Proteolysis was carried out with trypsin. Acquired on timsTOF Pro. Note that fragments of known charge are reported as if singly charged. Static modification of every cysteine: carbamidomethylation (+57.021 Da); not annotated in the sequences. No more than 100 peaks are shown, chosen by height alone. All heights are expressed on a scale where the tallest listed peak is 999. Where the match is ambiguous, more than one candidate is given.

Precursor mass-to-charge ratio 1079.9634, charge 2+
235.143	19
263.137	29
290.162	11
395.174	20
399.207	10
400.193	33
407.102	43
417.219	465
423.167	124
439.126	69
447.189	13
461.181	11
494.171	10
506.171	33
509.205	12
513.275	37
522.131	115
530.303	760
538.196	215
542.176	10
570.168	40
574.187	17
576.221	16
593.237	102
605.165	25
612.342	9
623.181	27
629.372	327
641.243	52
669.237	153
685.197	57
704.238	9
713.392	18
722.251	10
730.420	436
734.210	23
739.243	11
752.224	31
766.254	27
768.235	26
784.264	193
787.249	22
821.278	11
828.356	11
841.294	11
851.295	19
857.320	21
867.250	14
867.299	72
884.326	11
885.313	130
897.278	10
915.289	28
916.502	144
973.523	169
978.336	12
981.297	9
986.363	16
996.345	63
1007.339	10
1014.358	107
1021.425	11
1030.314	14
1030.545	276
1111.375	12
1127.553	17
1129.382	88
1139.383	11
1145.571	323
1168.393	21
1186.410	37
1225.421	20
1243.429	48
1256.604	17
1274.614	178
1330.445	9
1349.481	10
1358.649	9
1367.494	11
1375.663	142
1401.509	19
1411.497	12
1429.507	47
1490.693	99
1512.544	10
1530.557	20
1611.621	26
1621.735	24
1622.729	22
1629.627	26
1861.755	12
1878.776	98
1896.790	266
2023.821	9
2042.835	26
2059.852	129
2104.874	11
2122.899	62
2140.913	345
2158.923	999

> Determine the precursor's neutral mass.
In daltons, 2157.912, from (m/z − 1.00728) × 2.

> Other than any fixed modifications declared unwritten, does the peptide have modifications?
Yes: deamidation on N6 and deamidation on N9.

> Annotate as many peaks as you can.
- y3 +QNR, 417.22
- y4 +I, 530.30
- y5 +V, 629.37
- y6 +T, 730.42
- y7 +W, 916.50
- y8 +G, 973.52
- y9 +G, 1030.55
- y10 +N(+0.98), 1145.57
- y11 +E, 1274.61
- y12 +T, 1375.66
- y13 +N(+0.98), 1490.69
- y14 +M, 1621.74
- y16 +CD, 1896.79
- y17 +Y, 2059.85
- b2 +VY, 263.14
- b3 +C, 423.17
- b4 +D, 538.20
- b5 +M, 669.24
- b6 +N(+0.98), 784.26
- b7 +T, 885.31
- b8 +E, 1014.36
- b9 +N(+0.98), 1129.38
- b10 +G, 1186.41
- b11 +G, 1243.43
- b12 +W, 1429.51
- b13 +T, 1530.56
- b14 +V, 1629.63
- y3-18, 399.21
- y3-17, 400.19
- y4-17, 513.28
- y5-17, 612.34
- y6-17, 713.39
- y10-18, 1127.55
- y11-18, 1256.60
- y12-17, 1358.65
- y16-18, 1878.78
- y17-17, 2042.84
- y17-18^2, 1021.43
- b6-18, 766.25
- b7-18, 867.30
- b8-18, 996.35
- b9-18, 1111.38
- b10-18, 1168.39
- b11-18, 1225.42
- b12-18, 1411.50
- b13-18, 1512.54
- b14-18, 1611.62
- a2, 235.14
- a3, 395.17
- a5, 641.24
- a7, 857.32
- a8, 986.36
- a12, 1401.51
- precursor, 2158.92
- int. YCD, 439.13
- int. CDMN(+0.98), 522.13
- int. YCDM, 570.17
- y14+i, 1622.73

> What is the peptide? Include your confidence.
VYCDMN(+0.98)TEN(+0.98)GGWTVIQNR
ID confidence: high, 99%

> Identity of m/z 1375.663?
The peak at m/z 1375.663 is assigned to y12, which represents the last 12 residues (TENGGWTVIQNR), charge 1+.